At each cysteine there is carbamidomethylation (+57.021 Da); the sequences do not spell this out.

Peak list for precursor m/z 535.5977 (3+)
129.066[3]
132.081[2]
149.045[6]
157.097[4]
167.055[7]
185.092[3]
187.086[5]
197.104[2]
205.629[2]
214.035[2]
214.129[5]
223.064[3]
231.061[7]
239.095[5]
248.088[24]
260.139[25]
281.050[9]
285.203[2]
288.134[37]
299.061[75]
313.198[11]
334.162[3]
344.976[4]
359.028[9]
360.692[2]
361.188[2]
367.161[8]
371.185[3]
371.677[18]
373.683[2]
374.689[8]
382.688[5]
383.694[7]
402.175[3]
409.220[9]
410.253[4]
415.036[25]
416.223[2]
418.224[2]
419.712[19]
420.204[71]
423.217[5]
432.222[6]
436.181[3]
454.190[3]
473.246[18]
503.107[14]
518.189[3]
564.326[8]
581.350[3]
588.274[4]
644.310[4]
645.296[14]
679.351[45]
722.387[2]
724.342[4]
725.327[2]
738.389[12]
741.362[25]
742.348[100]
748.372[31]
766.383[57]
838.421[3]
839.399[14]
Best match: GRVPPGDSPPGN[Deamidated]GSGPR
Estimated confidence: very high
Mods: deamidation on N12
Molecular formula: C66H105N23O24
Calculated monoisotopic mass: 1603.7703 Da
Precursor mass error: +0.6 ppm
Backbone bonds with an ion: 11 of 16
From protein: Reticulon-4 receptor (RTN4R, Q9BZR6)
Position in protein: 361-377
Species: Homo sapiens
Neutral mass: 1603.771 Da
Interpreted peaks:
742.348,y8
420.204,y9^2
766.383,b8
679.351,b7
748.372,b8-18
371.677,y8^2
473.246,y5
839.399,y9
645.296,y7
738.389,a8
313.198,b3
374.689,b8-18^2
564.326,b6
367.161,int. PPGD
383.694,b8^2
432.222,b9^2
423.217,b9-18^2
214.129,b2
157.097,int. SP-28
410.253,b4
588.274,y6
724.342,y8-18
454.190,int. PPGDS
185.092,int. SP
285.203,a3
416.223,y4
205.629,b4^2
197.104,b2-17
725.327,y8-17

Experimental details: organism=Homo sapiens. Protease for the digest: trypsin. Which fragmentation method? HCD.